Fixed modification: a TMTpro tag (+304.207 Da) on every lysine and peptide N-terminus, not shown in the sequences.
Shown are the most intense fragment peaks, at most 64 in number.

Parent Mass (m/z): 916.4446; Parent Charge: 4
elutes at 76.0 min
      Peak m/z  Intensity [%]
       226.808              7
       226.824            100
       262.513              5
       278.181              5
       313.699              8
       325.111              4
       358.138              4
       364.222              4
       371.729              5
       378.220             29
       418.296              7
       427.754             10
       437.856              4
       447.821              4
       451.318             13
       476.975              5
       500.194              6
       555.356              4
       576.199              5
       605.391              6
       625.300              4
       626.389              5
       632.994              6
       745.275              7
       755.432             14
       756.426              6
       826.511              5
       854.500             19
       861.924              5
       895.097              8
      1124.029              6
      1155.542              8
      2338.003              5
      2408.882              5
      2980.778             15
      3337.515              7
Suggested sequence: IHAEVPADESPEMTEGYEGFYHLASM[+15.9949]K
Confidence in the match: 0.90
PTMs: oxidation on M26 | Elemental formula: C150[13C]14H246N34[15N]4O52S2 | Monoisotopic mass: 3661.7566 Da | Error: -2.0 ppm | Cleavages seen: 9 of 26 | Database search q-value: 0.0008
Peaks accounted for: 278.181 b2++, 313.699 b3++, 378.220 b4++, 418.296 b1, 427.754 b5++, 451.318 y1, 500.194 internal-PADES, 555.356 b2, 626.389 b3, 755.432 b4, 756.426 y4, 826.511 a5, 854.500 b5, 861.924 y12++, 1155.542 y17++

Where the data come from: Digestion enzyme: trypsin. Acquisition was done on Orbitrap Fusion Lumos.